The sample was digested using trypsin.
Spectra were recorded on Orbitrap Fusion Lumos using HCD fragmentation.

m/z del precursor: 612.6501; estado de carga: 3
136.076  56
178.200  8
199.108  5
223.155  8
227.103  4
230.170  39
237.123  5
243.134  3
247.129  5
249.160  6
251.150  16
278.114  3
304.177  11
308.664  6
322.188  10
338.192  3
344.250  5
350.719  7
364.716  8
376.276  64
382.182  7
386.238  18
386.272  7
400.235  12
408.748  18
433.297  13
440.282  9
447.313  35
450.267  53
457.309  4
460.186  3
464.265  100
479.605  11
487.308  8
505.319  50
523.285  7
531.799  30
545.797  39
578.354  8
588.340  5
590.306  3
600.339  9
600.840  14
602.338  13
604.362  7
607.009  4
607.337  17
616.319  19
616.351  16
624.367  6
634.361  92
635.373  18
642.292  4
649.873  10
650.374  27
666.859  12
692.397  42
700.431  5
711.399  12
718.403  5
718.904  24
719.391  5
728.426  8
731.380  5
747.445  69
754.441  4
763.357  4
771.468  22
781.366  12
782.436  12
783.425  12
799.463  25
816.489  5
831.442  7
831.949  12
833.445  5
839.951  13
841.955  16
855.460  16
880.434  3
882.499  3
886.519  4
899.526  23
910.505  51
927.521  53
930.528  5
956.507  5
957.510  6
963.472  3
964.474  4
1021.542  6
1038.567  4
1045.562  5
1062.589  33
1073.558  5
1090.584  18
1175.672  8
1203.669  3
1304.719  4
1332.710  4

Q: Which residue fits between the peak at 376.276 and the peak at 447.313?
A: Subtraction gives 71.037, which matches the residue mass of alanine (A) (71.037).

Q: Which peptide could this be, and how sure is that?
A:
1) HLAPGGTM[Oxidation]VTYGGMAK[TMT6plex]	confident

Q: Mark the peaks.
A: 136.076 (imm Y), 223.155 (a2), 230.170 (intact tag), 251.150 (b2), 278.114 (YGG internal), 304.177 (b3-H2O), 308.664 (b7-H2O^2), 322.188 (b3), 338.192 (y5-NH3^2), 376.276 (y1), 382.182 (b8-H2O^2), 447.313 (y2), 460.186 (PGGTM[Oxidation] internal), 578.354 (y3), 616.319 (b7-H2O), 635.373 (y4), 692.397 (y5), 763.357 (b8-H2O), 781.366 (b8), 855.460 (y6), 880.434 (b9), 956.507 (y7), 957.510 (y7 M+1), 963.472 (b10-H2O), 964.474 (b10-H2O M+1)

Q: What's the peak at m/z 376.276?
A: m/z 376.276 is labelled y1, which refers to the last residue (K), charge 1+.